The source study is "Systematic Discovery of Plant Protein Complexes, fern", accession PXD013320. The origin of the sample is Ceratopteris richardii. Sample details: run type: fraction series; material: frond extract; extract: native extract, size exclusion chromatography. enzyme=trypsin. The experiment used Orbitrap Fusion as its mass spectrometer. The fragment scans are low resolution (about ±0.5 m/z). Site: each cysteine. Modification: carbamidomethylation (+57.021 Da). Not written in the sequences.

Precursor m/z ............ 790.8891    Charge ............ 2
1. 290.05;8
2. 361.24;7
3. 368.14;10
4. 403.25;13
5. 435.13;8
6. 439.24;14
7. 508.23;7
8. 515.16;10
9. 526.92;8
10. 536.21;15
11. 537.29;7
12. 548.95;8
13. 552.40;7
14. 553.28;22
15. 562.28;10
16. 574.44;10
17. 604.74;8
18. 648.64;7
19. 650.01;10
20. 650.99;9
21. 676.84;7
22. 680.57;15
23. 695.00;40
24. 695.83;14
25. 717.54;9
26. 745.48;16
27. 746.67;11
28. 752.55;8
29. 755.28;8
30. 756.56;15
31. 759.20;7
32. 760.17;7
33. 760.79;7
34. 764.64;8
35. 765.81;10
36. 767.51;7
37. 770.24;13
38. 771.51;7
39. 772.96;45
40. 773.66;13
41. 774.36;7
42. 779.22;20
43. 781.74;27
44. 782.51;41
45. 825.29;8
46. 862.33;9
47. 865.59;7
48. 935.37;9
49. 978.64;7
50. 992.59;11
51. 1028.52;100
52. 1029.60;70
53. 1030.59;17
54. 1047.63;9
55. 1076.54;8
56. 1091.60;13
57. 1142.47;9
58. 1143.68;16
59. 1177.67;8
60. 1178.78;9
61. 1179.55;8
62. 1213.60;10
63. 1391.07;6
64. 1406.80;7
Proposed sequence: GYFANPGETAAVIDR (0.99)
Modified residues: none | Elemental formula: C70H105N19O23 | Monoisotopic mass: 1579.7631 Da | Explained intensity: 36% | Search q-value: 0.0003 | Source protein: 4-coumarate--CoA ligase (KP509_36G025100, A0A8T2QBF9) | Residues: 428-442 | Species: Ceratopteris richardii | Neutral mass: 1579.764 Da
Peaks accounted for: 290.05 [y2], 368.14 [b3], 403.25 [y3], 439.24 [b4], 536.21 [b5-NH3], 537.29 [b5-NH3 13C], 553.28 [b5], 745.48 [y7], 781.74 [p-H2O^2+], 1028.52 [y10], 1029.60 [y10 13C], 1142.47 [y11], 1213.60 [y12], 1406.80 [b14]